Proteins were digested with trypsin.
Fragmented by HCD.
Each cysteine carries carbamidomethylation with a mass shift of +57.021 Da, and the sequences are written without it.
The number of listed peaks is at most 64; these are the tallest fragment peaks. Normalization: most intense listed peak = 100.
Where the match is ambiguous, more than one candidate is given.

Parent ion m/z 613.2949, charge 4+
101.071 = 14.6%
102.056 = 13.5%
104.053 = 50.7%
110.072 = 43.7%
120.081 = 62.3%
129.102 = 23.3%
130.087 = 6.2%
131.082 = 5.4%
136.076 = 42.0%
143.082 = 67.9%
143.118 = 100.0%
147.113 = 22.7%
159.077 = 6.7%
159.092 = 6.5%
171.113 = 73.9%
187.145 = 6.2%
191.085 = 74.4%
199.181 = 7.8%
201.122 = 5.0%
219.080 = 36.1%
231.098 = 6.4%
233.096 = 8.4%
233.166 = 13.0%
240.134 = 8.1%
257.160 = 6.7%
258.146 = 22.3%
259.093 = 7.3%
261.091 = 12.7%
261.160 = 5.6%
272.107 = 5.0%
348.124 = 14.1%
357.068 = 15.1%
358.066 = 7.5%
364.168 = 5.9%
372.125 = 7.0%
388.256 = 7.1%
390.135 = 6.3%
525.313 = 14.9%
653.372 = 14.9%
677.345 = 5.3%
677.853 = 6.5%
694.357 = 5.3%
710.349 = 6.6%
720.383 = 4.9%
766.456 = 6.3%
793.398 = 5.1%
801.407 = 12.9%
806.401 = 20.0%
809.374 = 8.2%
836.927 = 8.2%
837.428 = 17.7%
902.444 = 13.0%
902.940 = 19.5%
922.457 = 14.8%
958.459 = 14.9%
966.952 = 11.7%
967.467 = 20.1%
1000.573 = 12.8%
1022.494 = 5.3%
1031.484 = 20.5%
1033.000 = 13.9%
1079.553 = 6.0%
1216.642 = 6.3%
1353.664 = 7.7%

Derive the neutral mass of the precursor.
Neutral mass: 2449.150 Da; formula: (m/z − 1.00728) × 4.

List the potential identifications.
#1 VASMEEMATFHTDAYLQHLQK, 99%

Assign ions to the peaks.
143.118 a2 | 191.085 internal SM-CO | 171.113 b2 | 120.081 immonium F | 104.053 immonium M | 110.072 immonium H | 136.076 immonium Y | 219.080 internal SM | 129.102 y1-H2O | 147.113 y1 | 258.146 b3 | 1031.484 y17++ | 902.940 y15++ isotope | 525.313 y4 | 653.372 y5 | 958.459 y16-NH3++ | 101.071 immonium Q | 348.124 internal SME | 102.056 immonium E | 902.444 y15++ | 801.407 y13++ | 261.091 internal ME | 966.952 y16++ | 233.096 internal ME-CO | 836.927 y14++ | 240.134 b3-H2O | 259.093 internal EE | 388.256 y3 | 372.125 internal MEE-H2O | 159.077 internal AS | 257.160 y2-H2O | 677.853 y11++ isotope | 231.098 internal EE-CO | 390.135 internal MEE | 1216.642 y10 | 766.456 y6 | 130.087 y1-NH3 | 131.082 internal AS-CO | 1022.494 y17-H2O++ | 677.345 y11++